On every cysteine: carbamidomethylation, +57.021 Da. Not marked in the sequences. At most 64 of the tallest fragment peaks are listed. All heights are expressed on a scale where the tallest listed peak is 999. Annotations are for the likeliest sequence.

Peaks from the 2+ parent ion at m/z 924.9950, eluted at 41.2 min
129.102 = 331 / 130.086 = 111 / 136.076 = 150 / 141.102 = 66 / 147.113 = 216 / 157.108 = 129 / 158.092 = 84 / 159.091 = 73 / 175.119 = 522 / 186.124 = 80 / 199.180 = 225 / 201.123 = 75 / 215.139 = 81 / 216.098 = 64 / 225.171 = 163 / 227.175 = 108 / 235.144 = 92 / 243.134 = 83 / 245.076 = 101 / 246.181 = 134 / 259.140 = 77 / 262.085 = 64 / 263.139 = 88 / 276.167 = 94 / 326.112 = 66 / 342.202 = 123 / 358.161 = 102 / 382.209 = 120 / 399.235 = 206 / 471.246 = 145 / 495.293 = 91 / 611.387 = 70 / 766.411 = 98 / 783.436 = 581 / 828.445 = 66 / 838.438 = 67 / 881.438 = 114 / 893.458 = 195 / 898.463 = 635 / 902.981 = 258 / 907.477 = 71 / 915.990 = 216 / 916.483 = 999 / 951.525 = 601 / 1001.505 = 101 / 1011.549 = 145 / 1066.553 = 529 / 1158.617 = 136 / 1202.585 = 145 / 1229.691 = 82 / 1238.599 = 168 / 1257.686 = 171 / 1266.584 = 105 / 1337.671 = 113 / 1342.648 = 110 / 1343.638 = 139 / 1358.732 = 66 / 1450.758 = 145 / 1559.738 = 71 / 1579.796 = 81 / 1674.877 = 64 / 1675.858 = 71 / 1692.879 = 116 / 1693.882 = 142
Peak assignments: {"y1-H2O+": 157.11, "y1-NH3+": 158.09, "y1+": 175.12, "internal-VT": 201.12, "internal-IQ(+0.98)-CO": 215.14, "internal-TN": 216.10, "internal-IQ(+0.98)": 243.13, "y2-NH3+": 259.14, "y2+": 276.17, "internal-Q(+0.98)LV": 342.20, "b3-NH3+": 382.21, "b3+": 399.24, "b4-NH3+": 495.29, "b5+": 611.39, "b7-NH3+": 766.41, "b7+": 783.44, "y7+": 838.44, "b8-NH3+": 881.44, "b8+": 898.46, "prec-H2O++": 915.99, "prec-NH3++": 916.48, "y8+": 951.53, "b9+": 1011.55, "y9+": 1066.55, "b10+": 1158.62, "a11+": 1229.69, "y11+": 1238.60, "b11+": 1257.69, "y12+": 1337.67, "b12+": 1358.73, "y13+": 1450.76, "y14+": 1579.80, "b15+": 1674.88, "y15-NH3+": 1675.86, "y15+": 1692.88, "y15+ iso1": 1693.88}
Likeliest peptide: RIQ(+0.98)LVGDDLFVTNTTR 98%
Mods: deamidation on Q3
Molecular formula: C80H133N23O27
Error: +0.7 ppm
Bonds covered: 13 of 15
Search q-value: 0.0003
Taxon: Acetivibrio thermocellus
Precursor neutral mass: 1847.975 Da
Residues whose order the peaks leave open: G6-D7, N13-T14

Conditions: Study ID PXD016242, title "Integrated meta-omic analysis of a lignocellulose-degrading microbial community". Enzyme: trypsin. The fragmentation method was HCD, and the measurements were made on Q Exactive.